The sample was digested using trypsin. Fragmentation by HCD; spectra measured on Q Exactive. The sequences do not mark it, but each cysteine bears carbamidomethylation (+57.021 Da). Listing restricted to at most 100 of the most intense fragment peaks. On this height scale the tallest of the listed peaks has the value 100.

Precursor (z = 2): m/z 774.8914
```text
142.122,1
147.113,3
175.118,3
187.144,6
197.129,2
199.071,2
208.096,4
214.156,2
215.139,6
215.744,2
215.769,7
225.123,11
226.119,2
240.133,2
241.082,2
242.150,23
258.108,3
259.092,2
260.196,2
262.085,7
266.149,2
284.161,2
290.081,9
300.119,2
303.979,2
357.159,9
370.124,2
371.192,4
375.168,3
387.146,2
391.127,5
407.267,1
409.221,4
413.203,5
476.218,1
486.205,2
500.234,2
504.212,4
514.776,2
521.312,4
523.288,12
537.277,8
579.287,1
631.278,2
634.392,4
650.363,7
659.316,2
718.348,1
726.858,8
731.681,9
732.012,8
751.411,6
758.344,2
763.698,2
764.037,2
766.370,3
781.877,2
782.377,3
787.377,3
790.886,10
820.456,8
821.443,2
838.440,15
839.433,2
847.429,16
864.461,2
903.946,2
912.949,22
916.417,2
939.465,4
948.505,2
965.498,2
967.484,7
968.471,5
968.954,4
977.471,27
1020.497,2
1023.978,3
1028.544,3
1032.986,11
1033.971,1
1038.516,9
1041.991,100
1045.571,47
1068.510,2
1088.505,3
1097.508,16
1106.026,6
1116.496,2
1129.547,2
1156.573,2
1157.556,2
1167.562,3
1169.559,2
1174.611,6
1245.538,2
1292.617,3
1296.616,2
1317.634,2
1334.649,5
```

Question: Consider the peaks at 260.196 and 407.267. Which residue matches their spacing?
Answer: The difference is 147.071, which corresponds to phenylalanine (F), residue mass 147.068.

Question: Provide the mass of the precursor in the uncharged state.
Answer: 1547.768 Da, the result of (m/z minus 1.00728) times 2.

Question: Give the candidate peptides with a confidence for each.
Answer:
1) ITCEPQGEINFLK 99%

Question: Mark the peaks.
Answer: 1045.571 (y9), 523.288 (y9++), 357.159 (b3-H2O), 820.456 (y7), 215.139 (b2), 1174.611 (y10), 187.144 (a2), 391.127 (int TCE), 1334.649 (y11), 504.212 (b4), 634.392 (y5), 521.312 (y4), 147.113 (y1), 1028.544 (y9-NH3), 375.168 (b3), 766.370 (p-NH3++), 197.129 (b2-H2O), 514.776 (y9-NH3++), 486.205 (b4-H2O), 260.196 (y2), 659.316 (y11-NH3++), 407.267 (y3), 718.348 (y12++), 476.218 (a4)
Probable second peptide in the scan: LQEEMLQREEAESTLQSFR, charge 3, m/z 775.38; its peaks: 175.118 (y1), 242.150 (b2), 371.192 (b3), 409.221 (y3), 500.234 (b4), 537.277 (y4), 631.278 (b5), 650.363 (y5), 751.411 (y6), 838.440 (y7), 967.484 (y8), 1038.516 (y9), 1157.556 (b9), 1167.562 (y10)